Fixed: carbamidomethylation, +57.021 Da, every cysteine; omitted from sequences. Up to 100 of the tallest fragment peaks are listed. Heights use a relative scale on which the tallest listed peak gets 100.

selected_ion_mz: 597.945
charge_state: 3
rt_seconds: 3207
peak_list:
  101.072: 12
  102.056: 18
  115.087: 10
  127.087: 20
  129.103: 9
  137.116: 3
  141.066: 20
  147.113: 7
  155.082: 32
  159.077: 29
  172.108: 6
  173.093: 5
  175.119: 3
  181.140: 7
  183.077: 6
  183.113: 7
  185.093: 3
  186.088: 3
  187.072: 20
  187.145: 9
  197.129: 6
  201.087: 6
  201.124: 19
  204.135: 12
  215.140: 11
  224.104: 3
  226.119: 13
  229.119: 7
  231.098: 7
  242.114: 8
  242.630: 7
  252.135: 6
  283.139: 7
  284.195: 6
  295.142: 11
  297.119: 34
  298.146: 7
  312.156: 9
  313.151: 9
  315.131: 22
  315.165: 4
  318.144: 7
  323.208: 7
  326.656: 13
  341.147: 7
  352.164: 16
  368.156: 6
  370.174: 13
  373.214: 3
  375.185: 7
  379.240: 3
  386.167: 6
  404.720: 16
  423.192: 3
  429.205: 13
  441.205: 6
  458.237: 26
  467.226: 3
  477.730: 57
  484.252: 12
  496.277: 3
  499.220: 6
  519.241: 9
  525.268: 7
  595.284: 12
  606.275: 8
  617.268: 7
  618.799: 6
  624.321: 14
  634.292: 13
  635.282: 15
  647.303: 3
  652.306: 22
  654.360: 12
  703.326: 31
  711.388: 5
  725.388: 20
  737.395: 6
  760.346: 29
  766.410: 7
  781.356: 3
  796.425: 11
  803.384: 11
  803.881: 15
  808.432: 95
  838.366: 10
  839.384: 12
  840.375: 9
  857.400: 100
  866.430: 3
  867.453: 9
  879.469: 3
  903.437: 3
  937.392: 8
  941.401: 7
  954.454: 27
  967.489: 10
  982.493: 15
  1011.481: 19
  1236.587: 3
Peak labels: 101.07 [imm(Q)], 102.06 [imm(E)], 129.10 [y1-H2O], 147.11 [y1], 159.08 [a2], 187.07 [b2], 204.14 [y2], 224.10 [internal PGS-H2O], 226.12 [internal AGP], 242.11 [internal PGS], 252.14 [internal GPP], 283.14 [internal GPQ], 313.15 [a4], 315.17 [y3-H2O], 341.15 [b4], 352.16 [y7++], 370.17 [internal PGSAG], 429.21 [y9++], 467.23 [internal PGSAGP], 477.73 [y10++], 499.22 [b6], 519.24 [y5], 606.28 [y6], 618.80 [y13++], 635.28 [b8-H2O], 647.30 [y14++], 703.33 [y7], 760.35 [y8], 781.36 [b9], 803.38 [y18++], 803.88 [y18++ M+1], 838.37 [b10], 839.38 [y9-H2O], 840.38 [y9-NH3], 857.40 [y9], 954.45 [y10], 1011.48 [y11], 1236.59 [y13]
Best hit: GEPGSAGPQGPPGPSGEEGK (confidence 99%)
PTMs: none
Formula: C74H114N22O30
Calculated monoisotopic mass: 1790.8071 Da
Bond coverage: 13 of 19
Protein match: Collagen alpha-2(I) chain (COL1A2, P08123)
Species: Homo sapiens

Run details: Taxonomy: Homo sapiens. Experimental condition: material: cultured cells; method: SILAC triplex (light, medium, heavy), Q Exactive HCD DDA; mixed cell types: embryonic stem cells, embryonic stem cell-derived MSC, bone marrow-derived MSC; extract: nuclear protein fraction; fraction: 1. Peptides were produced with trypsin as the protease. These are HCD spectra.